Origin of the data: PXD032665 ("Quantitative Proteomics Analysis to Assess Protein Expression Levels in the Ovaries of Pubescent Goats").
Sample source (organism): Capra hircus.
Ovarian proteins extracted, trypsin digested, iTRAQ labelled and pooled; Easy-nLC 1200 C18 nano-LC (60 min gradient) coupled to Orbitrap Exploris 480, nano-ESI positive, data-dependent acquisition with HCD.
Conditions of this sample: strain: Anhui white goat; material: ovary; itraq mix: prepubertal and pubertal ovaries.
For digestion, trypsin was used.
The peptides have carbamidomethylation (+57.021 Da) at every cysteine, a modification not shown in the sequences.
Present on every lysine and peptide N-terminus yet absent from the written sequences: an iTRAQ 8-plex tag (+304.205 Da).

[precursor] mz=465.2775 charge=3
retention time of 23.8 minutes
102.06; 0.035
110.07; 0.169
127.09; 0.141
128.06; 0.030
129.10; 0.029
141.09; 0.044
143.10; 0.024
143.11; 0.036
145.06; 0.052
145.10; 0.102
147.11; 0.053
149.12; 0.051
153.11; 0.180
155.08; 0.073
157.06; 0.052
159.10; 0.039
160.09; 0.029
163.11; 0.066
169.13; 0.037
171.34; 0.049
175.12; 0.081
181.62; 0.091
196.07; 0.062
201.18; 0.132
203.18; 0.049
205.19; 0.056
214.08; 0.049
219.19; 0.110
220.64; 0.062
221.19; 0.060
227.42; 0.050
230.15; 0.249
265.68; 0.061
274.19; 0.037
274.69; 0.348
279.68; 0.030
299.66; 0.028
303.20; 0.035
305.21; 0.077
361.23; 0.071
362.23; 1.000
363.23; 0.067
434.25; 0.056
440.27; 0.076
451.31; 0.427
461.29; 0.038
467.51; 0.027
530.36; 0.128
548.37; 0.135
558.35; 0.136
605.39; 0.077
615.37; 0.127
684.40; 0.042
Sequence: GPVGSSGPK - 0.99
Chemical formula: C47[13C]14H104N16[15N]2O18
Calculated monoisotopic mass: 1392.8186 Da
Bonds covered: 6 of 8
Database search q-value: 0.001
Fragment annotation: 362.23 (b1) | 451.31 (y1) | 274.69 (y2++) | 127.09 (int. GP-CO) | 558.35 (b3) | 548.37 (y2) | 530.36 (a3) | 615.37 (b4) | 305.21 (tag ion) | 605.39 (y3) | 155.08 (int. GP) | 145.06 (int. GS) | 684.40 (b5-H2O) | 303.20 (y3++)